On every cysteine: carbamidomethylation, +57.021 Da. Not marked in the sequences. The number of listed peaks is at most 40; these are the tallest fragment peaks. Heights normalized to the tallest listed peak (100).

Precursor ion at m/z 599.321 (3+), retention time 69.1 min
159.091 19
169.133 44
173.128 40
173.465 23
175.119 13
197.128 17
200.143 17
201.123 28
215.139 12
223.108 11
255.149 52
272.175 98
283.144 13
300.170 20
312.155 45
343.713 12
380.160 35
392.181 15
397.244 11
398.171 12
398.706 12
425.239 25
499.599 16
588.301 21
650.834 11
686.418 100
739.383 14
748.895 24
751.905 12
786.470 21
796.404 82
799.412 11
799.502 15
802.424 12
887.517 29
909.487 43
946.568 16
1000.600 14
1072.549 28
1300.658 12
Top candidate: WLPVDLYIGGAEHAVR, highly likely
Calculated mass: 1794.9417 Da
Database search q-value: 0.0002
Order taken from the database: W1-L2, P3-V4, D5-L6, G10-V15
Annotated peaks:
159.091 19 immonium W
169.133 44 ?
173.128 40 ?
173.465 23 ?
175.119 13 y1
197.128 17 ?
200.143 17 ?
201.123 28 ?
215.139 12 ?
223.108 11 ?
255.149 52 ?
272.175 98 a2
283.144 13 ?
300.170 20 b2
312.155 45 int PVD
343.713 12 ?
380.160 35 ?
392.181 15 int DLY
397.244 11 ?
398.171 12 ?
398.706 12 y8^2
425.239 25 int LPVD
499.599 16 y14^3
588.301 21 int PVDLY
650.834 11 y12^2
686.418 100 ?
739.383 14 y7
748.895 24 y14^2
751.905 12 ?
786.470 21 ?
796.404 82 y8
799.412 11 ?
799.502 15 ?
802.424 12 ?
887.517 29 ?
909.487 43 y9
946.568 16 ?
1000.600 14 ?
1072.549 28 y10
1300.658 12 y12

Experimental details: Peptides were produced with trypsin as the protease. Instrument: Orbitrap Fusion, HCD.